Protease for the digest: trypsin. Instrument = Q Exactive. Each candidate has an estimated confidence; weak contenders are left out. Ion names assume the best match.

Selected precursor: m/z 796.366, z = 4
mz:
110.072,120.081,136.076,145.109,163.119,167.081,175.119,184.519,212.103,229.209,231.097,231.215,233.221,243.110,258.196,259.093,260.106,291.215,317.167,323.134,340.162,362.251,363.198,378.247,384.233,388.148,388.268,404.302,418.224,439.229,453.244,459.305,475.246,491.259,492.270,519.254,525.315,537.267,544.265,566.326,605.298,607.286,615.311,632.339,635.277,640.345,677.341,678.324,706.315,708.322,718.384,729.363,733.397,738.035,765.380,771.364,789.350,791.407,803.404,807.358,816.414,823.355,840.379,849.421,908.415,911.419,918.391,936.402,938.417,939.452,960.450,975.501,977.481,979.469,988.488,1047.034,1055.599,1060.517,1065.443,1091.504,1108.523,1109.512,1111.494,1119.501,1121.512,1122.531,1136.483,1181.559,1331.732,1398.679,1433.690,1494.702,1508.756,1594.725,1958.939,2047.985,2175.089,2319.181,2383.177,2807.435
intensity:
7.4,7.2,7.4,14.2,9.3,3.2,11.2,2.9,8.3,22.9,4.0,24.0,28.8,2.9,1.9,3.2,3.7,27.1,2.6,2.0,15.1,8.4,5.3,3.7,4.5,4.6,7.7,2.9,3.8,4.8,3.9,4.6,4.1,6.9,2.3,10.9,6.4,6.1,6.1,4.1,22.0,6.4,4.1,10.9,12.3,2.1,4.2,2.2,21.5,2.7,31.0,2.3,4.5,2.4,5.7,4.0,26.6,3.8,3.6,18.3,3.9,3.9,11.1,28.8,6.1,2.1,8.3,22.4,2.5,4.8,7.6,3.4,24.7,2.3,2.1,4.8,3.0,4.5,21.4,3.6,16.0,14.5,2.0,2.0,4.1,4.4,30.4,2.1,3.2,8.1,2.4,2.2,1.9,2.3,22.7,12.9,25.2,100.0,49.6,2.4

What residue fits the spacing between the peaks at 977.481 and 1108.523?
Difference 131.042, in line with methionine (M) (residue mass 131.040).

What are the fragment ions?
y1 175.119, y3 363.198, y4 491.259, y5 605.298, y6 718.384, y7 849.421, y8 977.481, y9 1108.523, y14 1594.725, b1 258.196, b2 418.224, b3 475.246, b4 635.277, b5 706.315, b6 807.358, b7 936.402, b8 1065.443, b9 1136.483, y8-17 960.450, y9-17 1091.504, b6-18 789.350, b7-18 918.391, int. PNQ 340.162, int. TGND 388.148, int. PNQL 453.244, whole tag 145.109

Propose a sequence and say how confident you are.
#1 [iTRAQ4plex]-IC[Carbamidomethyl]GC[Carbamidomethyl]ATEEAPNQLTGNDVMQMLNQSTR (0.99)

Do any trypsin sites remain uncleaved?
No missed cleavages.

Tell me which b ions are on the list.
b1, b2, b3, b4, b5, b6, b7, b8 and b9.

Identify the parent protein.
Lipoprotein (WHOF_00728C, A0AB74EDM4), residues 75 to 101 (other genes whose proteins hold it: 2).

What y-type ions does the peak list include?
y1, y3, y4, y5, y6, y7, y8, y9 and y14.